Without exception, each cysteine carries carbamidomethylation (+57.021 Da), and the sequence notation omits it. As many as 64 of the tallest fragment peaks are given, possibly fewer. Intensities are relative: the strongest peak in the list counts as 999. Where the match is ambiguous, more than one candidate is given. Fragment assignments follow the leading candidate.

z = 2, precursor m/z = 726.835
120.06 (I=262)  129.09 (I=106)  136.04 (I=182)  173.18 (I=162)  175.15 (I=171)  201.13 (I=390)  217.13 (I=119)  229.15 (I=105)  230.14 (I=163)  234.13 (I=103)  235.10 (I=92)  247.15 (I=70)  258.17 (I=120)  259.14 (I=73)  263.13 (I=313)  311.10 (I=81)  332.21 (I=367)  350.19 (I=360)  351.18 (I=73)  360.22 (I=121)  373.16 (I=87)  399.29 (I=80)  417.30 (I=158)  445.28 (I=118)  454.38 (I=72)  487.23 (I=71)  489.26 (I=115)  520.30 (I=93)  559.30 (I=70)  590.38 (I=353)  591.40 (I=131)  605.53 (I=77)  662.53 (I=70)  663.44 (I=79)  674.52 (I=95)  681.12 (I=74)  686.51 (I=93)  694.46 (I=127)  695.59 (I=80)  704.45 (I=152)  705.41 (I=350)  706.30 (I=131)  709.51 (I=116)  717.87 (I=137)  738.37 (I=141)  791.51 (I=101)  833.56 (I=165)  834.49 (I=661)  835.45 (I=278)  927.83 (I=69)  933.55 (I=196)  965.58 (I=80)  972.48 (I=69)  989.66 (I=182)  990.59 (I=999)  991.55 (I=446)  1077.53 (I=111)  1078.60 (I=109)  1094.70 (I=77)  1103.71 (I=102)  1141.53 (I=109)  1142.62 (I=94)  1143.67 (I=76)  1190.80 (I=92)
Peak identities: {"y1": 175.15, "y3": 360.22, "y4": 489.26, "y5": 590.38, "y6": 705.41, "y7": 834.49, "y8": 933.55, "y9": 990.59, "y10": 1103.71, "b2": 263.13, "b3": 350.19, "b5": 520.30, "y9-H2O": 972.48, "b3-H2O": 332.21, "b4-H2O": 445.28, "prec-H2O^2": 717.87, "b3 M+1": 351.18, "y5 M+1": 591.40, "y6 M+1": 706.30, "y7 M+1": 835.45, "y9 M+1": 991.55}
Proposed sequence: FDSIGVEN(deam)TEANR (high, 95%)
Formula: C60H93N17O25; Monoisotopic mass: 1451.6529 Da; Bonds covered: 10 of 12; Neutral mass: 1451.655 Da; Order not fixed by the main ion series: F1-D2, A11-N12

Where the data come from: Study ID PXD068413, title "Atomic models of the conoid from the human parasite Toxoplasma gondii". The sample derives from Toxoplasma gondii. Digestion enzyme: trypsin. The measurements were made on Orbitrap Eclipse. Fragment tolerance: 0.5 m/z.